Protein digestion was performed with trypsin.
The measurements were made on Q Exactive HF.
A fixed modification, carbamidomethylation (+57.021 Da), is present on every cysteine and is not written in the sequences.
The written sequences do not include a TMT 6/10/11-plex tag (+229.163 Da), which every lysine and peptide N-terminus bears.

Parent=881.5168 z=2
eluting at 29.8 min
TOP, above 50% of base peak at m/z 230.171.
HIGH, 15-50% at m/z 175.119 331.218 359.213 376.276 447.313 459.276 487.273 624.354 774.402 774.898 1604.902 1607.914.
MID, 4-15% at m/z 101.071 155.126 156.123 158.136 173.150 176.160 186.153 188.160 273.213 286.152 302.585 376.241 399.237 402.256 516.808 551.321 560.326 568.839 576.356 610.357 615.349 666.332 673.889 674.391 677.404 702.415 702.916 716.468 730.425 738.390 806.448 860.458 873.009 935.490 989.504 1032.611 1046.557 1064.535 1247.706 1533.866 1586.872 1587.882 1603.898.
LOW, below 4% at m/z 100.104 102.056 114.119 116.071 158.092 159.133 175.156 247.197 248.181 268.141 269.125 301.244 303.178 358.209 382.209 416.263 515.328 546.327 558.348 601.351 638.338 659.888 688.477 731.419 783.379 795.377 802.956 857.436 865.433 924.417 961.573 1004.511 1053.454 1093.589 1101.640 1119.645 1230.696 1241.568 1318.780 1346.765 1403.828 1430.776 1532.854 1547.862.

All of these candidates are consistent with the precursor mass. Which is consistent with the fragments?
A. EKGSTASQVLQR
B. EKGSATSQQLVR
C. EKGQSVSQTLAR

Selected: A, EKGSTASQVLQR.

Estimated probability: 99%
Fragment assignments: 101.071 = Imm-Q | 102.056 = Imm-E | 158.092 = y1-NH3 | 175.119 = y1 | 230.171 = whole tag | 286.152 = y2-NH3 | 303.178 = y2 | 331.218 = a1 | 359.213 = b1 | 399.237 = y3-NH3 | 416.263 = y3 | 515.328 = y4 | 516.808 = b6++ | 551.321 = b7-H2O++ | 560.326 = b7++ | 615.349 = b8-H2O++ | 624.354 = b8++ | 673.889 = b9++ | 674.391 = b9++ iso1 | 688.477 = a2 | 702.415 = y11++ | 702.916 = y11++ iso1 | 716.468 = b2 | 730.425 = y6 | 873.009 = prec-NH3++ | 961.573 = b5 | 1032.611 = b6 | 1046.557 = y10 | 1101.640 = b7-H2O | 1119.645 = b7 | 1247.706 = b8 | 1318.780 = a9 | 1346.765 = b9 | 1403.828 = y11